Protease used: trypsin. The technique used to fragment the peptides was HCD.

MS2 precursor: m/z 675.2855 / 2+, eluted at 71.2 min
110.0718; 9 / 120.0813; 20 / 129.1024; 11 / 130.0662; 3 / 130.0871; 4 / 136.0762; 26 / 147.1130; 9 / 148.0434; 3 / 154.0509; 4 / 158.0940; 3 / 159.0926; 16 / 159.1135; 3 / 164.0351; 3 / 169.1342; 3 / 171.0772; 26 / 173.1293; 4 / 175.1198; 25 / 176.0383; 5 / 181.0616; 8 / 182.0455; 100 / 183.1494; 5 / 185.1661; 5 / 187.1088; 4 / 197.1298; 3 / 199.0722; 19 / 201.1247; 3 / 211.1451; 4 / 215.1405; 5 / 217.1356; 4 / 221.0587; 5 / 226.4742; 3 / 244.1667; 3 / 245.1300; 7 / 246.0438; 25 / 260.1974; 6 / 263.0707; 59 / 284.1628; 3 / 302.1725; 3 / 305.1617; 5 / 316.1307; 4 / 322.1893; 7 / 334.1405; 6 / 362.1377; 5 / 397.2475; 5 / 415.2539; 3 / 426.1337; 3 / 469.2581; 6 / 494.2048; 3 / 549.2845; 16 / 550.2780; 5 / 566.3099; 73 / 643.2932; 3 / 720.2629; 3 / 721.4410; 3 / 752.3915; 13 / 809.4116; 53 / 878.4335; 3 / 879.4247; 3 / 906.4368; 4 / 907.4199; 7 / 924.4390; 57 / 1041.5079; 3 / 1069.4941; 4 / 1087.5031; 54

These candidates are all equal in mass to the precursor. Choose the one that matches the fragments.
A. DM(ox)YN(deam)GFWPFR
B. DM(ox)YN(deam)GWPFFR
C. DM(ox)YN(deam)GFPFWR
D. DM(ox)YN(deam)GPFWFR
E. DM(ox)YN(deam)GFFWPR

It is B, DM(ox)YN(deam)GWPFFR.

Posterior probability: 99%
Fragment annotation: {"Imm-F": 120.0813, "Imm-Y": 136.0762, "y1-NH3": 158.0940, "Imm-W": 159.0926, "y1": 175.1198, "b2-CH4SO": 199.0722, "PF-CO internal": 217.1356, "PF internal": 245.1300, "b2": 263.0707, "y2-NH3": 305.1617, "y2": 322.1893, "b3-CH4SO": 362.1377, "b3": 426.1337, "y3": 469.2581, "y4-NH3": 549.2845, "y4": 566.3099, "b6-CH4SO": 720.2629, "y5": 752.3915, "y6": 809.4116, "y7-NH3": 907.4199, "y7": 924.4390, "y8": 1087.5031}